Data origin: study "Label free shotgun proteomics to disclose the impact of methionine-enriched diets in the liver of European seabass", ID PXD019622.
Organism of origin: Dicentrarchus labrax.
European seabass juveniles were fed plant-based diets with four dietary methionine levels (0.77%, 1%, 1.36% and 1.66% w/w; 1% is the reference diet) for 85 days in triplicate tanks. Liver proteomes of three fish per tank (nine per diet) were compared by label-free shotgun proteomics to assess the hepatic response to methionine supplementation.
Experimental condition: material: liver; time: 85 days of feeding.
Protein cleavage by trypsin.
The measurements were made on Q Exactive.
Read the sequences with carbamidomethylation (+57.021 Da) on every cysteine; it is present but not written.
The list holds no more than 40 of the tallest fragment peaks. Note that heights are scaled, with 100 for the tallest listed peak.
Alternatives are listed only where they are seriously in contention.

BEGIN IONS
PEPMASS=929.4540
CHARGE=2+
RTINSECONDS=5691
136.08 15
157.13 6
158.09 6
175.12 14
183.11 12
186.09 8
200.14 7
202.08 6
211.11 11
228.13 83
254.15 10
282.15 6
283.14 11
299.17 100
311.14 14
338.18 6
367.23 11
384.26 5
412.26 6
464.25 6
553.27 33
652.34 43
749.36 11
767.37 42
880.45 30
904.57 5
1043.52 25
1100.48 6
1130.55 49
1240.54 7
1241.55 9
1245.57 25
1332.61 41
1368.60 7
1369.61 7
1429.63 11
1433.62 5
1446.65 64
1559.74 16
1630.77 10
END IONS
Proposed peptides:
1) LNALNSDSYIDVSQYR [0.99]
Modified residues: none
Calculated mass: 1856.8905 Da
Precursor error: +1.6 ppm
Intensity explained: 85%
Protein match: Nuclear cap-binding protein subunit 2 (ncbp2, A0A8P4JYQ5)
Neutral mass: 1856.893 Da
Marked peaks: y1 (175.12) | y2 (338.18) | y4 (553.27) | y5 (652.34) | y6 (767.37) | y7 (880.45) | y8 (1043.52) | y9 (1130.55) | y10 (1245.57) | y11 (1332.61) | y12 (1446.65) | y13 (1559.74) | y14 (1630.77) | b2 (228.13) | b3 (299.17) | b4 (412.26) | y1-17 (158.09) | y6-18 (749.36) | y12-17 (1429.63) | b2-17 (211.11) | b3-17 (282.15) | a2 (200.14) | a4 (384.26) | int(NA) (186.09) | int(NS) (202.08) | immonium Y (136.08)